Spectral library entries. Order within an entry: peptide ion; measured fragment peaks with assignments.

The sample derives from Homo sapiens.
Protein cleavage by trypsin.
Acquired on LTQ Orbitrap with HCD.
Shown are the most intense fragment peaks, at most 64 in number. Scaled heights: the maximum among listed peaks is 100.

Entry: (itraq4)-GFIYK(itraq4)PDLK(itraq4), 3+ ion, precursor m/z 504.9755
101.088 6
103.054 3
120.081 7 imm. F
129.102 2
130.065 5
132.081 5
136.076 2 imm. Y
145.108 13 cleaved tag
159.092 2
163.119 3
167.093 5
174.135 5 a1+
175.119 3
202.131 9 b1+
228.183 4
246.193 3
291.216 33 y1+
301.200 10
311.295 2
321.205 7 a2+
348.237 4
349.200 13 b2+
369.275 2
370.257 2 internal K(itraq4)P
388.269 2
402.245 2
403.298 2
404.299 100 y2+
405.256 2
415.791 5
419.242 2
422.255 3
434.289 13 a3+
435.277 13
436.270 3 internal YK(itraq4)
438.285 2
444.792 6 y5++
449.276 41 b5++
462.284 13 b3+
464.262 4
473.308 2
477.295 3
485.285 3 internal K(itraq4)PD
489.275 3
495.307 2
498.974 2 precursor-H2O+++
519.326 5 y3+
526.324 7 y6++
555.316 27 b7++
582.866 4 y7++
597.353 3 a4+
616.379 36 y4+
620.865 2
625.348 6 b4+
642.372 2
642.862 2
648.349 5 internal YK(itraq4)PD
656.401 4 y8++
684.911 34
725.448 2
744.475 2
753.444 8
761.436 2
965.522 4
Reliability: 0.99

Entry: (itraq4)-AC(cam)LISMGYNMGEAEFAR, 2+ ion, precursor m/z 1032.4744
101.087 8
103.054 11
110.071 10
112.087 5 imm. R-NH3
120.081 30 imm. F
121.028 5
126.054 13
127.050 8
130.065 8
132.080 12
136.076 18 imm. Y
138.055 35
141.065 6
143.081 7
144.065 5
145.108 10
145.113 21
148.881 6
155.081 7
158.092 6 y1-NH3+
167.081 6
168.065 5
169.097 7
171.077 5
175.119 17 y1+
181.060 6
181.097 5
188.155 14 a1+
195.076 6
197.128 5
199.070 5
199.107 5
212.102 7
213.086 8
216.151 25 b1+
227.102 7
246.127 5
285.171 24
291.215 34
348.186 12 a2+
370.259 15
376.180 81 b2+
381.155 5
391.188 4
393.224 22 y3+
398.255 57
402.246 4
404.300 7
422.215 6
428.524 5
428.561 7
461.270 67 a3+
487.260 5
489.265 100 b3+
522.270 5 y4+
548.260 8
566.343 5
574.356 13 a4+
593.303 14 y5+
602.350 30 b4+
671.372 28 b5-H2O+
689.387 15 b5+
779.367 6 y7+
802.409 6 b6-H2O+
Reliability: 0.99

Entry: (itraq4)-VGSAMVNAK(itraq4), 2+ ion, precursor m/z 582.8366
101.087 25
103.054 8
110.071 9
120.080 6
121.065 11
127.086 7
136.076 8
141.102 7
143.082 13
145.109 41 cleaved tag
155.081 7
167.093 11
171.076 12
174.135 6
175.119 14
202.129 11
226.118 12
244.178 7 b1+
274.187 6 y1-NH3+
291.215 100 y1+
348.237 16
359.205 10
360.198 8
362.252 44 y2+
370.221 27 b3-H2O+
372.237 7
378.248 7
388.233 8 b3+
388.268 15
402.247 13
404.300 7
416.263 6
419.274 8
420.256 8
427.243 36
431.237 24
441.258 22 b4-H2O+
451.246 9
454.278 8
459.269 19 b4+
470.285 14
476.295 30 y3+
485.286 6
490.767 20
498.280 45
506.295 9
513.279 15
542.271 6
550.317 6
556.322 20
574.331 14
574.821 10
575.369 11 y4+
576.366 12
590.307 10 b5+
601.343 27
665.341 9
706.404 7 y5+
707.407 10
729.402 7
751.380 9
853.458 6
922.499 11
1021.573 11
Reliability: 0.99

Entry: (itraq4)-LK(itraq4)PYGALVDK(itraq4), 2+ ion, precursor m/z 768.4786
101.088 12
103.054 4
110.071 23
120.081 7
122.071 5
127.086 5
129.102 11
130.065 4
136.076 7 imm. Y
139.086 4
141.065 4
141.102 10
143.082 9
145.108 17
145.113 4
153.102 4
155.081 5
155.118 5
158.092 4
167.081 5
167.092 11
169.097 6
171.077 11
173.521 4
175.119 13
181.060 5
183.076 4
183.113 4
193.097 4
195.076 4
200.139 4
226.118 4
228.183 6
246.194 6
274.188 4 y1-NH3+
291.216 100 y1+
301.199 6
306.119 4
338.183 5
348.237 5
388.269 12
402.248 5
406.242 17 y2+
442.242 4
459.789 4 b6++
474.231 4
477.293 9
501.278 3
502.399 10 a2+
505.312 12 y3+
530.393 31 b2+
551.258 3
551.823 4
558.302 4
618.398 6 y4+
639.890 6 y9++
640.394 7 y9++ M+1
654.831 5
667.355 12
689.434 4 y5+
726.394 5
746.458 6 y6+
838.466 4
1006.577 4 y8+
Reliability: 0.99

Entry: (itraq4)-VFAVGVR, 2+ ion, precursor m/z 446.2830
120.081 46 imm. F
129.102 6
136.039 3
142.097 3
143.118 3
145.107 14 cleaved tag
145.113 3
151.024 3
158.092 9 y1-NH3+
175.119 9 y1+
186.091 3
215.114 3
216.182 3 a1+
218.163 4
219.149 9
244.178 4 b1+
246.158 5
247.144 3
282.211 4
291.216 30
301.200 3
314.182 5 y3-NH3+
317.195 10
325.987 4
328.129 3
331.209 6 y3+
338.752 13
341.018 7
342.018 16
343.015 9
360.029 4
360.237 6
367.263 7
380.272 3
388.232 16
388.274 3
388.776 5
389.276 59
391.246 6 b2+
394.268 3
404.300 3
413.250 8 y4-NH3+
419.311 10
429.806 5
430.277 16 y4+
438.811 37
462.284 14 b3+
484.288 3 y5-NH3+
489.280 3
501.314 30 y5+
512.345 8
517.275 15
532.395 4
561.352 4 b4+
563.414 10
618.374 12 b5+
631.314 12
633.443 12
648.383 100 y6+
676.498 4
732.511 6
747.451 69
760.360 5
777.546 4
Reliability: 0.90